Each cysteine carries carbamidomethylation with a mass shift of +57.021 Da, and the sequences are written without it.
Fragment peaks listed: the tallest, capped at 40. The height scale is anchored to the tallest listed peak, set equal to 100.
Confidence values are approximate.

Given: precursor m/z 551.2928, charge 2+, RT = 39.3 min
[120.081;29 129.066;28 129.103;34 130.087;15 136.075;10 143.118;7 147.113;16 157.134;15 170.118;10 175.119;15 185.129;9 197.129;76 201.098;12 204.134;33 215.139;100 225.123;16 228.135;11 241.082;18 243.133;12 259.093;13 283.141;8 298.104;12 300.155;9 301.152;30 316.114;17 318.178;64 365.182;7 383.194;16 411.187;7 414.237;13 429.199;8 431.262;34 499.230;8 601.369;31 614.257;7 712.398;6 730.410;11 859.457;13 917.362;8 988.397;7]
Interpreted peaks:
129.103,y1-H2O
130.087,y1-NH3
147.113,y1
204.134,y2
215.139,a2
225.123,b2-H2O
228.135,int IN
241.082,int EE-H2O
243.133,b2
259.093,int EE
298.104,int EEG-H2O
300.155,int EGL
301.152,y3-NH3
316.114,int EEG
318.178,y3
414.237,y4-NH3
429.199,int IEEG
431.262,y4
601.369,y6
712.398,y7-H2O
730.410,y7
859.457,y8
Sequences that fit:
- EIEEGLINGK (prob. 99%)
Mods: none
Chemical formula: C47H80N12O18
Monoisotopic mass: 1100.5714 Da
Matched intensity: 65%
Backbone bonds with an ion: 7 of 9
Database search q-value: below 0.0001
Organism: Proteus mirabilis
Observed mass: 1100.571 Da

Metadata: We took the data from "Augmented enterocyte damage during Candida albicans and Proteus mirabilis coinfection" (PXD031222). The study's record names Candida albicans and Proteus mirabilis HI4320. Sample conditions: strain: HI4320; medium: KBM cell culture medium; treatment: none (unconditioned medium); time: 5 h. Proteins were proteolysed with trypsin. Instrument used: Q Exactive HF.